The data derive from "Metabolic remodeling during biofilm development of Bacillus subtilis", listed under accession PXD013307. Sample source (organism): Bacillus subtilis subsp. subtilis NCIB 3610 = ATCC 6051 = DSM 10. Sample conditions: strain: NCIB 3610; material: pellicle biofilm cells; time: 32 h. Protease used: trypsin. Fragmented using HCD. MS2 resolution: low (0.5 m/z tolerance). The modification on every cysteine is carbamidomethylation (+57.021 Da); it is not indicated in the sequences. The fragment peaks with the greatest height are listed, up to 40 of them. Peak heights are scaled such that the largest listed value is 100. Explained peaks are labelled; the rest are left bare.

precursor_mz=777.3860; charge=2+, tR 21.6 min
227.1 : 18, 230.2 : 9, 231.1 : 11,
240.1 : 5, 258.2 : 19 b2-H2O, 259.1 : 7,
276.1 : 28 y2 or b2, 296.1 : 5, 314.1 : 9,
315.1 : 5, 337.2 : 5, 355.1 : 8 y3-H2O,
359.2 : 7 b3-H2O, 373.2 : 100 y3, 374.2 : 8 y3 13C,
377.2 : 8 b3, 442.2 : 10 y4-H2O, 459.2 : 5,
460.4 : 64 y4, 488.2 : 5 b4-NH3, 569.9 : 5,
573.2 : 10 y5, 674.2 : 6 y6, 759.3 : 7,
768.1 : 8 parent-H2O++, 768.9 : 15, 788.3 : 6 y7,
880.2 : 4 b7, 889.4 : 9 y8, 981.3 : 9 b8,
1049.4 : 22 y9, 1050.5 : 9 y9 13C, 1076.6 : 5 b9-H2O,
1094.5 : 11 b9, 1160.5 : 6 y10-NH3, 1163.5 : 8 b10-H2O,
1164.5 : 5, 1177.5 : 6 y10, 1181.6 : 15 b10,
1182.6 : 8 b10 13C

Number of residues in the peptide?
Its length is 13 residues.

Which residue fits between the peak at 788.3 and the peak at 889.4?
Spacing 101.1 -> threonine (T), residue mass 101.0.

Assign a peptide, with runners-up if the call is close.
{"KFTQCTNTISPEK": 0.99}

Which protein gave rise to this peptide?
Spore coat protein E (cotE, P14016), residues 18 to 30.

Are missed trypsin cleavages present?
Missed cleavage count: 1; located after K1.

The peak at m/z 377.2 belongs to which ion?
What appears at m/z 377.2 is b3, namely the first 3 residues (KFT), charge 1+.

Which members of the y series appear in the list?
y3, y4, y5, y6, y7, y8, y9 and y10.